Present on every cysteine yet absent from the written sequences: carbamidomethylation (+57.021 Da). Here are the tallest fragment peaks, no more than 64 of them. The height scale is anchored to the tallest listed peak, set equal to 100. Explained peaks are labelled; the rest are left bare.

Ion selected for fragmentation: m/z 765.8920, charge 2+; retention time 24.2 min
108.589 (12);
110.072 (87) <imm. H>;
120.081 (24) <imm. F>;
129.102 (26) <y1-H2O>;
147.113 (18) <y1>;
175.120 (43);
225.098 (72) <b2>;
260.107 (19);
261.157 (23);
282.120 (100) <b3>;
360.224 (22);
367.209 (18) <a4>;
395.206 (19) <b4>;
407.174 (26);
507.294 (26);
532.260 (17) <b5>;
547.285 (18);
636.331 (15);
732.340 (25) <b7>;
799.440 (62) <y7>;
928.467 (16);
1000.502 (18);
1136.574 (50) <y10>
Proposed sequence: SHGIHAEPITFGHK, probability 90%
Mods: none
Formula: C69H103N21O19
Calculated monoisotopic mass: 1529.7739 Da
Bond coverage: 6 of 13
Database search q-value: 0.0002
Species: Myxococcus xanthus
Measured neutral mass: 1529.769 Da
Residues whose order the peaks leave open: S1-H2, A6-E7, P8-H13

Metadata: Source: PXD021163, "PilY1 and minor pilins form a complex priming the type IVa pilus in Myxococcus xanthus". Sample: Myxococcus xanthus DK 1622. Sample details: strain: DK1622 derivative. Digestion of the proteins employed trypsin. The mass spectrometer used for acquisition was Q Exactive.